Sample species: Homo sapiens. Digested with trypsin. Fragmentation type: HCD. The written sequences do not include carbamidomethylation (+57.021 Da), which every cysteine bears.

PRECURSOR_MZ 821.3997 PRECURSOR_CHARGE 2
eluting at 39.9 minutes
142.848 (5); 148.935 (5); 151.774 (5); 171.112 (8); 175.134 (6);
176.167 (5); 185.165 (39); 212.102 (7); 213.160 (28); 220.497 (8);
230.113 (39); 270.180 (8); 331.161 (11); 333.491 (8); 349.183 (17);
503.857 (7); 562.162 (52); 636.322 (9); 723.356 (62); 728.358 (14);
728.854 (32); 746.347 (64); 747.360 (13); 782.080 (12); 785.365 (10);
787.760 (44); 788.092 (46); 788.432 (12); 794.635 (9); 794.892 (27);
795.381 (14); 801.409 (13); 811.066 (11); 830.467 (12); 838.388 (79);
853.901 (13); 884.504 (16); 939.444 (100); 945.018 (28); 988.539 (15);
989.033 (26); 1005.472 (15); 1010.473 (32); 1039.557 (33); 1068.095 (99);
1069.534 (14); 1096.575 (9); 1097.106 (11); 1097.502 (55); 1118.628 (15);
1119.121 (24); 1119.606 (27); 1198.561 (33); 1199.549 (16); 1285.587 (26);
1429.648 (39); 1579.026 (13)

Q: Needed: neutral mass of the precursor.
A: Neutral mass: 1640.785 Da; formula: (m/z − 1.00728) × 2.

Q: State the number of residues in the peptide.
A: 17 residues in total.

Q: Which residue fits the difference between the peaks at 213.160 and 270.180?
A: The observed gap, 57.020, agrees with the residue mass of glycine (G), 57.021.

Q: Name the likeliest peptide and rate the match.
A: VLGSSTSATN(deam)STSVSSR, very high

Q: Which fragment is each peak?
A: 349.183 = y(3), 636.322 = y(6), 723.356 = y(7), 838.388 = y(8), 939.444 = y(9), 1010.473 = y(10), 1097.502 = y(11), 1198.561 = y(12), 1285.587 = y(13), 1429.648 = y(15), 213.160 = b(2), 270.180 = b(3), 185.165 = a(2)

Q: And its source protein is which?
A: PCNA-associated factor (PCLAF, Q15004), residues 25 to 41.

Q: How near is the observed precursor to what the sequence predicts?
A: Against the calculated m/z of 821.3999, the error is -0.3 ppm.

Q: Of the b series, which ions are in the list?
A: b2 and b3.